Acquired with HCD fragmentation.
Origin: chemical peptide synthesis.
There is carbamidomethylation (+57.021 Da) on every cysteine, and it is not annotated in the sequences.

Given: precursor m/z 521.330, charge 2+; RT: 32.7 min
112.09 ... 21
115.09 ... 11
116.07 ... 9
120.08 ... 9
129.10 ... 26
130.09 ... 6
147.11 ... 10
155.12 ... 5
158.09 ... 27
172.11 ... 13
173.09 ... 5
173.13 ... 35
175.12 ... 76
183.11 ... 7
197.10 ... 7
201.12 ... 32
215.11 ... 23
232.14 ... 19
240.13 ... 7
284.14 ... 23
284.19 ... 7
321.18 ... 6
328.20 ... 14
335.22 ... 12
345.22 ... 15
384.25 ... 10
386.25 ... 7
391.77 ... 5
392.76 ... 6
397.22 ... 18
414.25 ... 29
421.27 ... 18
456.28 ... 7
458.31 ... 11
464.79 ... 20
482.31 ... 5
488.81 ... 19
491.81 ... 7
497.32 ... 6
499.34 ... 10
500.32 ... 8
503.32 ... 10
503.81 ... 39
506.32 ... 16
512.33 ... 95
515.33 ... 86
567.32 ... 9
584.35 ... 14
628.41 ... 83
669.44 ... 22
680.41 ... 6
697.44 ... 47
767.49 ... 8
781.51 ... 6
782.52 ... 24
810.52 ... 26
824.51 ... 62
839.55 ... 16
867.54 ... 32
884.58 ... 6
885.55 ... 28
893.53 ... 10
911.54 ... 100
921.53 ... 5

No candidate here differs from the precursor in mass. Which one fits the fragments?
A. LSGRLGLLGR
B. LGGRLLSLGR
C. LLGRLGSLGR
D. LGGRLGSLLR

Candidate A: LSGRLGLLGR.

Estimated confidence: 99%
Matched peaks: 112.09 imm. R-NH3, 158.09 y1-NH3, 173.13 a2, 175.12 y1, 183.11 b2-H2O, 201.12 b2, 215.11 y2-NH3, 232.14 y2, 240.13 b3-H2O, 284.19 internal LGL, 328.20 y3-NH3, 345.22 y3, 384.25 y7-NH3^2, 386.25 a4, 392.76 y7^2, 397.22 b4-NH3, 414.25 b4, 421.27 y8^2, 456.28 y9-NH3^2, 458.31 y4, 464.79 y9^2, 512.33 precursor-H2O^2, 515.33 y5, 567.32 b6-NH3, 584.35 b6, 628.41 y6, 669.44 a7, 680.41 b7-NH3, 697.44 b7, 767.49 y7-NH3, 782.52 a8, 810.52 b8, 824.51 y8-NH3, 839.55 a9, 867.54 b9, 911.54 y9-NH3